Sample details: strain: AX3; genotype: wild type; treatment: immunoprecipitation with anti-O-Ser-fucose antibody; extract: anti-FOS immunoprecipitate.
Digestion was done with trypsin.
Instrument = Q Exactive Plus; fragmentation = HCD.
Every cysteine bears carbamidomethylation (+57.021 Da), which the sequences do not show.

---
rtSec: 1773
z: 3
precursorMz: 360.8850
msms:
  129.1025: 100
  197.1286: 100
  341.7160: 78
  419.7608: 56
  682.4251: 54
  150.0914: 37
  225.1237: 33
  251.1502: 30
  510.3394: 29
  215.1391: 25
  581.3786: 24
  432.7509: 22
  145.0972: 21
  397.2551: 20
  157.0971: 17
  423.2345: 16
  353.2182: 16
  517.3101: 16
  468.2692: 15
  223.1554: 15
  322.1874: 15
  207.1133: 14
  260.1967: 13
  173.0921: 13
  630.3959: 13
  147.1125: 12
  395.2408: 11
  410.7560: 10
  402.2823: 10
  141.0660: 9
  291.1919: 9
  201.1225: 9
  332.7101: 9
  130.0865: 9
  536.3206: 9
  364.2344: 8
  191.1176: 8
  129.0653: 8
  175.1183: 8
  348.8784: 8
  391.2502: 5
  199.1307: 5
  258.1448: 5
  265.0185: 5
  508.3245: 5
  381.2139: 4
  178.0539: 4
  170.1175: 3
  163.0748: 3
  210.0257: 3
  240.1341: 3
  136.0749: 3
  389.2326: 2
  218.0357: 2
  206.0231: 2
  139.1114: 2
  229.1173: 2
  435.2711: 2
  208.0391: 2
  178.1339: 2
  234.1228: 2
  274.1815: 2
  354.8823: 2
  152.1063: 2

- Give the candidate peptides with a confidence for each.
  ELGVTALHIK (0.99)

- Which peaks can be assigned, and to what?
  129.1025	y1-H2O
130.0865	y1-NH3
147.1125	y1
199.1307	y3(2+)
215.1391	a2
225.1237	b2-H2O
240.1341	int. GVT-H2O
258.1448	int. GVT
260.1967	y2
291.1919	y5(2+)
322.1874	int. ALH
332.7101	y6-H2O(2+)
341.7160	y6(2+)
354.8823	p-H2O(3+)
364.2344	int. LHI
381.2139	b4-H2O
391.2502	y7(2+)
397.2551	y3
410.7560	y8-H2O(2+)
419.7608	y8(2+)
423.2345	int. TALH
435.2711	int. ALHI
510.3394	y4
581.3786	y5
682.4251	y6

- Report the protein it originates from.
  Small ribosomal subunit protein uS11 (rps14, Q54EG3), residues 88 to 97.

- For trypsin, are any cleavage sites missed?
  No.

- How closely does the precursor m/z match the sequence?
  The m/z should be 360.8852 in theory, so the error is -0.7 ppm.

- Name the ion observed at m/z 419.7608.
  The peak at m/z 419.7608 is y8(2+): the last 8 residues (GVTALHIK), charge 2+.